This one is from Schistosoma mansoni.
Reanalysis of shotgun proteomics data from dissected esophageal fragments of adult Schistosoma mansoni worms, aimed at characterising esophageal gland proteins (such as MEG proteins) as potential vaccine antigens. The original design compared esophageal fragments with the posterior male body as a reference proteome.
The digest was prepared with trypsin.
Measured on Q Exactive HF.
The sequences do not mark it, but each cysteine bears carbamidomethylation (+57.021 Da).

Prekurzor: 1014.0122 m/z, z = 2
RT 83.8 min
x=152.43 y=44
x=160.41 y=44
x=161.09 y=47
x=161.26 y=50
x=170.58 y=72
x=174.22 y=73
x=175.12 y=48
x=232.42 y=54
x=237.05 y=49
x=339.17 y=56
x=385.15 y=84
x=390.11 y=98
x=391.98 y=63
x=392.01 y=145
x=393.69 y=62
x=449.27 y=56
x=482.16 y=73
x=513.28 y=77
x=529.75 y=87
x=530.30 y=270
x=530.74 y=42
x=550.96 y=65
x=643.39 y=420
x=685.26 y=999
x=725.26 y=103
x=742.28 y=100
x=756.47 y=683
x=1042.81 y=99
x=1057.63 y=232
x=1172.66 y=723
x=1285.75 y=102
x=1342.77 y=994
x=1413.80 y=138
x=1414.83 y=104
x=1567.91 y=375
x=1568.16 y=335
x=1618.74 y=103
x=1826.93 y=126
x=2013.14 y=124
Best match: [-17.0265]-QLCDNAGLDSTIILNQLR
Estimated confidence: 99%
Other contenders: none in contention
Modified residues: cyclisation to pyroglutamate on the N-terminus
Chemical formula: C85H143N25O30S
Calculated monoisotopic mass: 2026.0153 Da
Explained intensity: 68%
Cleavages seen: 10 of 17
Organism: Schistosoma mansoni
Observed mass: 2026.010 Da
Residues whose order the peaks leave open: Q1-C3, D4-N5, S10-I12, N15-L17
Matched peaks: [(175.12, "y1"), (385.15, "b3"), (390.11, "internal CDN"), (513.28, "y4-17"), (530.30, "y4"), (643.39, "y5"), (685.26, "b6"), (725.26, "b7-17"), (742.28, "b7"), (756.47, "y6"), (1057.63, "y9"), (1172.66, "y10"), (1285.75, "y11"), (1342.77, "y12"), (1413.80, "y13")]